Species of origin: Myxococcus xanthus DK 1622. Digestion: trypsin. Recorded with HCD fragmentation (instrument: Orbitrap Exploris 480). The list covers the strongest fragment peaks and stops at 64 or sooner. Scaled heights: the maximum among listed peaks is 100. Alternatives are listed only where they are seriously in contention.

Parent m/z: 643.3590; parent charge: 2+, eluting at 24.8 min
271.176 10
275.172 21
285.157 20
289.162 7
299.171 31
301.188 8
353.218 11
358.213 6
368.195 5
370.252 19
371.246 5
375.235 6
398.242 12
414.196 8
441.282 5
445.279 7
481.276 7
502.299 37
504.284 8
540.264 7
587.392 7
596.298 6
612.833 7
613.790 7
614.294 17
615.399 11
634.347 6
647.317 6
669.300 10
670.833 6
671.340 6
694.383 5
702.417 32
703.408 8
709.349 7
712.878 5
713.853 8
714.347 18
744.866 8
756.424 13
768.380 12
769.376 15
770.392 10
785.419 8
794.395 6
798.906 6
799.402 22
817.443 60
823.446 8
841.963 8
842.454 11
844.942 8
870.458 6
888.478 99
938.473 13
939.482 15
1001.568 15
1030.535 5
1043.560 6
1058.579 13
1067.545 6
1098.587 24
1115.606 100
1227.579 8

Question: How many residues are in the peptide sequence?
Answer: Residue count: 15.

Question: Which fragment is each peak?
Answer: 275.172 y3 | 285.157 b4 | 299.171 int. GGLA | 398.242 b5 | 445.279 y5 | 502.299 y6 | 634.347 precursor-H2O^2 | 671.340 b8 | 702.417 y8 | 817.443 y9 | 870.458 y10-H2O | 888.478 y10 | 1001.568 y11 | 1058.579 y12 | 1098.587 y13-NH3 | 1115.606 y13

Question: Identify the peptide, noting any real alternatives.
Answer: AVGGLAN(deam)SIGGIAGK - 0.99

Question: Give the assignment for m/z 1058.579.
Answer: Assignment for m/z 1058.579: y12, i.e. the last 12 residues (GLANSIGGIAGK), charge 1+.